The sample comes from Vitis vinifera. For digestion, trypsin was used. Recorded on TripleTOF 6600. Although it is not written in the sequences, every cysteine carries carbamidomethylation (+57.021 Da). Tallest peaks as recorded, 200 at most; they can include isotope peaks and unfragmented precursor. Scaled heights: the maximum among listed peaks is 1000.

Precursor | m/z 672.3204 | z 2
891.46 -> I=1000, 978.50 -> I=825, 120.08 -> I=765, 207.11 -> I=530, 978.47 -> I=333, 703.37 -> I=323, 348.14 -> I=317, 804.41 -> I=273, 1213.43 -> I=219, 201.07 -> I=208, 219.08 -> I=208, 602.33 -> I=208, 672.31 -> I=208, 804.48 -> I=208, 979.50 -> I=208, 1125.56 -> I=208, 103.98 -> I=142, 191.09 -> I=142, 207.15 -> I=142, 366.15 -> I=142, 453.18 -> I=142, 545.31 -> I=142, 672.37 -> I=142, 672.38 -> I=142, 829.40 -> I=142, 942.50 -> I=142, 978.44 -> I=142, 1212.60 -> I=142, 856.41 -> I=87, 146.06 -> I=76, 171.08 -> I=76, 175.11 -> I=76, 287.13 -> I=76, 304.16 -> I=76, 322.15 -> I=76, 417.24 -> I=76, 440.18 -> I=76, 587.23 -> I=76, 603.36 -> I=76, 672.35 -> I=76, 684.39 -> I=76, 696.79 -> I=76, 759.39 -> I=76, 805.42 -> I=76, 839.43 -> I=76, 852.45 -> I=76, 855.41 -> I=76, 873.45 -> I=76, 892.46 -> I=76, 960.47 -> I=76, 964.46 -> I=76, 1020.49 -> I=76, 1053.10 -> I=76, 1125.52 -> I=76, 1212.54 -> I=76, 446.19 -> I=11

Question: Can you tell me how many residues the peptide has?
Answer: 12 amino acid residues.

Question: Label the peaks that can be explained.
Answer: y1 +R = 175.11; y2 +E = 304.16; y3 +L = 417.24; y4 +Q = 545.31; y5 +G = 602.33; y6 +T = 703.37; y7 +T = 804.41; y8 +S = 891.46; y9 +S = 978.47; y10 +F = 1125.56; y11 +S = 1212.60; b2 +MS = 219.08; b3 +F = 366.15; b4 +S = 453.18; y2-NH3 = 287.13; y8-H2O = 873.45; y9-H2O = 960.47; b2-H2O = 201.07; b3-H2O = 348.14; a2 = 191.09; precursor++ = 672.31; immonium F = 120.08; y7 M+1 = 805.42; y8 M+1 = 892.46

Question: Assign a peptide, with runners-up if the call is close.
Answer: MSFSSTTGQLER, confident, 99%

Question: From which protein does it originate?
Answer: Alpha-mannosidase (MANA_3, A0A438K642), residues 748 to 759 (not unique: other genes encoding it, 3).

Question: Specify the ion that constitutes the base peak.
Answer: Assignment for m/z 891.46: y8, i.e. the last 8 residues (STTGQLER), charge 1+.